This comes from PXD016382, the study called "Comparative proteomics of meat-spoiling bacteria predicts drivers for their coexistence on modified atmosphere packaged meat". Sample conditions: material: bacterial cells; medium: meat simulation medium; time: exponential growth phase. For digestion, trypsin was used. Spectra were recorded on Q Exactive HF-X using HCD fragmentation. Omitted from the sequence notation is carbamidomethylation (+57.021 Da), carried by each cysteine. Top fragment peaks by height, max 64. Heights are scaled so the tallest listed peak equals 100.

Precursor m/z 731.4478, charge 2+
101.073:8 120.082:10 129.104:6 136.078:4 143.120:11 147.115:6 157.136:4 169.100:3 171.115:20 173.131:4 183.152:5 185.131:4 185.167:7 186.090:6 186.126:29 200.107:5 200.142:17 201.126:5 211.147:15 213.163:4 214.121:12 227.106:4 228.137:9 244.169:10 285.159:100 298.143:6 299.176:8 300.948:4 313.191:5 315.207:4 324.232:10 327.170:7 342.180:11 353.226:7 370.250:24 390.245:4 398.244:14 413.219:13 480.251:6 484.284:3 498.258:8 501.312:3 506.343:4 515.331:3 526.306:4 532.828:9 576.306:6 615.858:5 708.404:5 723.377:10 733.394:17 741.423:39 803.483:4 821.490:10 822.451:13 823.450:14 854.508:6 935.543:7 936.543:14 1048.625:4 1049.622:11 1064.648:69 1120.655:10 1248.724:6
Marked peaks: 129.104: y1-H2O, 143.120: a2, 147.115: y1, 171.115: b2, 244.169: y2, 285.159: b3, 298.143: internal PEA, 299.176: internal ANL, 324.232: internal LPL, 370.250: a4, 398.244: b4, 498.258: internal PEASL, 515.331: y5, 532.828: y10 2+, 741.423: y7, 854.508: y8, 1064.648: y10
Ranking:
1) VANLPLIPEASLPK | very strong
PTMs: none | Calculated monoisotopic mass: 1460.8603 Da | Explained intensity: 49% | Cleavages seen: 8 of 13 | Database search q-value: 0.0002 | Source protein: Putative pyruvate, phosphate dikinase regulatory protein (RAK27_04900, A0AAW9K2M5) | Residues: 171-184 | Species: Carnobacterium maltaromaticum | Observed mass: 1460.881 Da
Another precursor seems to contribute: NVQALIVFGETAAK [z=2] - 214.121: b2, 342.180: b3, 413.219: b4, 526.306: b5, 576.306: y6, 723.377: y7, 822.451: y8